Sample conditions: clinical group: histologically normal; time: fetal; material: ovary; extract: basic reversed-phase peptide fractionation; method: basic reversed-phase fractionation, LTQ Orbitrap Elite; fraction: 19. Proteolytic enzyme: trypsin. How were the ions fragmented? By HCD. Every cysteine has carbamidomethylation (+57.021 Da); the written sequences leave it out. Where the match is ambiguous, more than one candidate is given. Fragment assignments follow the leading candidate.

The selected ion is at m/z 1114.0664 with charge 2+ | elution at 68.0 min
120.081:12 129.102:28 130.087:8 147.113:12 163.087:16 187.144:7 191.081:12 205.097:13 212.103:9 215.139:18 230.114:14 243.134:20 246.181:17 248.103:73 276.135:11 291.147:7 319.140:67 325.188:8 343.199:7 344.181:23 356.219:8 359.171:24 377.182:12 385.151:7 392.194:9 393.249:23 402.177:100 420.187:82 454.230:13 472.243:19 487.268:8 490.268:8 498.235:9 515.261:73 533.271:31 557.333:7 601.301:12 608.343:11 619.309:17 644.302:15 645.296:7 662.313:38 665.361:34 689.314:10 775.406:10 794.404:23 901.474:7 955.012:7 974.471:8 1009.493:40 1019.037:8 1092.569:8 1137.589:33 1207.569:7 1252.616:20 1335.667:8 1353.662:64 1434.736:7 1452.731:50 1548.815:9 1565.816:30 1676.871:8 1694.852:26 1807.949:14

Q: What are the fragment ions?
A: 147.113: y1 +K; 246.181: y2 +V; 393.249: y3 +F; 608.343: y5 +SQ; 665.361: y6 +G; 794.404: y7 +E; 1009.493: y9 +SQ; 1137.589: y10 +K; 1252.616: y11 +D; 1353.662: y12 +T; 1452.731: y13 +V; 1565.816: y14 +I; 1694.852: y15 +E; 1807.949: y16 +L; 1019.037: y19 2+ +GAT; 191.081: b1 +(+43.01)-F; 248.103: b2 +G; 319.140: b3 +A; 420.187: b4 +T; 533.271: b5 +L; 662.313: b6 +E; 129.102: y1-H2O; 130.087: y1-NH3; 402.177: b4-H2O; 515.261: b5-H2O; 644.302: b6-H2O; 163.087: a1; 291.147: a3; 392.194: a4; 187.144: int(TL-CO); 212.103: int(GAT-H2O); 215.139: int(TL); 230.114: int(GAT); 243.134: int(LE); 276.135: int(QF); 343.199: int(GATL); 344.181: int(TLE); 356.219: int(LEI); 120.081: F immonium

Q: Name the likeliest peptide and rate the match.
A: (+43.01)-FGATLEIVTDKSQEGSQFVK
How sure: 0.99